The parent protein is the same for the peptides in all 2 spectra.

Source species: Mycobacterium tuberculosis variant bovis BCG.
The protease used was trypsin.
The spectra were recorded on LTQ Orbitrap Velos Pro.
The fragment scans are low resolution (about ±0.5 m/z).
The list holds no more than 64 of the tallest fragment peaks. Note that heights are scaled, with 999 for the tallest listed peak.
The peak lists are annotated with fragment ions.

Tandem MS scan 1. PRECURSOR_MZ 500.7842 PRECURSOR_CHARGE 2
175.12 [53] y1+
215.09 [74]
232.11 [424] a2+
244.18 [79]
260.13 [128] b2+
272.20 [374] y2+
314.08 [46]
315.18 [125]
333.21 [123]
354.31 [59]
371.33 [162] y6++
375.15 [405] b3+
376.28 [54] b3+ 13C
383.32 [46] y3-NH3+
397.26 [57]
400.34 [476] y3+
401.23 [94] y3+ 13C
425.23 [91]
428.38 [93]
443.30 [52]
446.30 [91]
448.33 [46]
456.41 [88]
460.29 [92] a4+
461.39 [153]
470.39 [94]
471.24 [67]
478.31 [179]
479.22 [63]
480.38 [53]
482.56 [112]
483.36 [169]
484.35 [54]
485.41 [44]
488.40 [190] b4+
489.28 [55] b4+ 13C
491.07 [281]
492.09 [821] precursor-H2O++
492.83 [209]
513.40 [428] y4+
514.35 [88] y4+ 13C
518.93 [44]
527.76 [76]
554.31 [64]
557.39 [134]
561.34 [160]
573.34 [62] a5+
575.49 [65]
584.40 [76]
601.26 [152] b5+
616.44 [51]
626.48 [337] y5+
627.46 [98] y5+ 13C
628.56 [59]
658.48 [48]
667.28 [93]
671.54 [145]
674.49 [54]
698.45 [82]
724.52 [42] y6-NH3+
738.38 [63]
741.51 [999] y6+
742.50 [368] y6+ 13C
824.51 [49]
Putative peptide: C(+57.02)VDLLKPR
Reliability: almost certain

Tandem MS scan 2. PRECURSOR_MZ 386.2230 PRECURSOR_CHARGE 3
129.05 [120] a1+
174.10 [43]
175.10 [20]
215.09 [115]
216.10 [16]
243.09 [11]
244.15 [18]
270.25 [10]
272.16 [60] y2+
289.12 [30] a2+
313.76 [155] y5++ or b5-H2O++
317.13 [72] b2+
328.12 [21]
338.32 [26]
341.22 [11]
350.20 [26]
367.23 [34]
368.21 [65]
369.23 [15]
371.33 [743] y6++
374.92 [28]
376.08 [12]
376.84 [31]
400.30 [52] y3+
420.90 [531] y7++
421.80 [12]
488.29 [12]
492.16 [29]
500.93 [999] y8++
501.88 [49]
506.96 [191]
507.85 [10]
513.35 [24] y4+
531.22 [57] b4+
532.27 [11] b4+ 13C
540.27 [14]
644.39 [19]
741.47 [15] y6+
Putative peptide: (+57.02)-VC(+57.02)VDLLKPR
Reliability: highly likely

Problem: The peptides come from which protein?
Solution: Putative succinate-semialdehyde dehydrogenase [NADP(+)] 2 (gabD2, P9WNX7).

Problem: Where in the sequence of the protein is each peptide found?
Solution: VCVDLLKPR (121-129), CVDLLKPR (122-129).

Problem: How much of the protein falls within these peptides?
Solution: 9/518 residues (2%).